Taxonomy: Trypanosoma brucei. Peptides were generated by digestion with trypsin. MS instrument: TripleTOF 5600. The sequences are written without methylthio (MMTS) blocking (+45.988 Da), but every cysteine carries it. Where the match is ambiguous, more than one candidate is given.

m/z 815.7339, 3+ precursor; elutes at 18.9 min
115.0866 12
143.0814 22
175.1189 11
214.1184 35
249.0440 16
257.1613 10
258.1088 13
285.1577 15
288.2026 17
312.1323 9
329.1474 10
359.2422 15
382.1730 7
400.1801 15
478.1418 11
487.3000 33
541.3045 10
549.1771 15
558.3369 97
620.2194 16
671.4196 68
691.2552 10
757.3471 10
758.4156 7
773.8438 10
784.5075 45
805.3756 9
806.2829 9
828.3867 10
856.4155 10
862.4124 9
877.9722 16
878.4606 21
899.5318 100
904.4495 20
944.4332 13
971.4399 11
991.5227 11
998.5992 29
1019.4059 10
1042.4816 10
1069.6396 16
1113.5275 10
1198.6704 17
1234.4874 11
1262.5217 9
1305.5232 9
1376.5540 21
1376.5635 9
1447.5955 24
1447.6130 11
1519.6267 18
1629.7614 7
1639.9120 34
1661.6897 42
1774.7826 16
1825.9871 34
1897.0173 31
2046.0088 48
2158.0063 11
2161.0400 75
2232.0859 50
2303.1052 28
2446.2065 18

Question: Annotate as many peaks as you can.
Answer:
- y1, 175.1189
- y2, 288.2026
- y3, 359.2422
- y4, 487.3000
- y5, 558.3369
- y6, 671.4196
- y7, 784.5075
- y8, 899.5318
- y9, 998.5992
- y10, 1069.6396
- y11, 1198.6704
- y15, 1639.9120
- y16^2+, 877.9722
- y17, 1825.9871
- y18, 1897.0173
- y19, 2046.0088
- y20, 2161.0400
- y21, 2232.0859
- y22, 2303.1052
- b2, 143.0814
- b3, 214.1184
- b4, 285.1577
- b5, 400.1801
- b6, 549.1771
- b7, 620.2194
- b8, 691.2552
- b9, 806.2829
- b11, 1019.4059
- b14, 1376.5540
- b15, 1447.5955
- b16^2+, 773.8438
- b17, 1661.6897
- b18, 1774.7826
- b19^2+, 944.4332
- b22, 2158.0063
- y5-17, 541.3045
- b5-18, 382.1730
- b20-17^2+, 971.4399
- a2, 115.0866
- a4, 257.1613
- int(AAD), 258.1088
- int(AAAD), 329.1474

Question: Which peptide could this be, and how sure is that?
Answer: AAAADCAADGRLDEAVDLLAQALR
Confidence: confident